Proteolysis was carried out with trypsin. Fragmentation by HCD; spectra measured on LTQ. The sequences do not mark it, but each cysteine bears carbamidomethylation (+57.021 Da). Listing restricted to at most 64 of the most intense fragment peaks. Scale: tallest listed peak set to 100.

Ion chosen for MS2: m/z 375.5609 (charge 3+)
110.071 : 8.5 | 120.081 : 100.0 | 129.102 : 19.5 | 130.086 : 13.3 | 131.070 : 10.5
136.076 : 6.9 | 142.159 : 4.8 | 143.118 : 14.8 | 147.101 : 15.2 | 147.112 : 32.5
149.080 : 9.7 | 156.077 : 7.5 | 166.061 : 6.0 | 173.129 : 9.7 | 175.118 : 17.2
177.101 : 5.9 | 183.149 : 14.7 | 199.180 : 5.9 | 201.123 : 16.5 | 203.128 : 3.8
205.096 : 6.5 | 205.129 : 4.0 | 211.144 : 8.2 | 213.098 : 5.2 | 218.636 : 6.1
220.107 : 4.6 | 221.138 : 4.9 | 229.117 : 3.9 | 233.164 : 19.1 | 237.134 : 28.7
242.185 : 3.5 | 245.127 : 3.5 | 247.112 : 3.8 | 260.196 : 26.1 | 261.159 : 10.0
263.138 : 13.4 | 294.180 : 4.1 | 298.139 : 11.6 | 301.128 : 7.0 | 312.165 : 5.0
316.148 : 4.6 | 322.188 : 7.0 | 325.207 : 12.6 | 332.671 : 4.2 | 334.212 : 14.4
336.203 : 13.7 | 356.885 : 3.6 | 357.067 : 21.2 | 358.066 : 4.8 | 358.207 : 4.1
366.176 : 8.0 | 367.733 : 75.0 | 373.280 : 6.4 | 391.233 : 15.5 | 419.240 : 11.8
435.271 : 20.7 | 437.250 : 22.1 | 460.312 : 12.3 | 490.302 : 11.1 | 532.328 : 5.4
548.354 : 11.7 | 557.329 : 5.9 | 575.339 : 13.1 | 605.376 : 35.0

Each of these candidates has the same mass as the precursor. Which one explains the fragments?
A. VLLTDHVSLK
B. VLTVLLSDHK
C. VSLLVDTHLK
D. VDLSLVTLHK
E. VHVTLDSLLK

Select E (VHVTLDSLLK). Counting the matched b and y ions gives 2 for A, 1 for B, 2 for C, 1 for D and 8 for E.

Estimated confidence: 99%
Ion assignments:
imm. H	110.071
y1-H2O+	129.102
y1-NH3+	130.086
y1+	147.112
b2+	237.134
y2-H2O+	242.185
y2+	260.196
internal LDS-H2O	298.139
internal LDS	316.148
b3+	336.203
y3+	373.280
b4-H2O+	419.240
b4+	437.250
y4+	460.312
b5-H2O+	532.328
y5-H2O+	557.329
y5+	575.339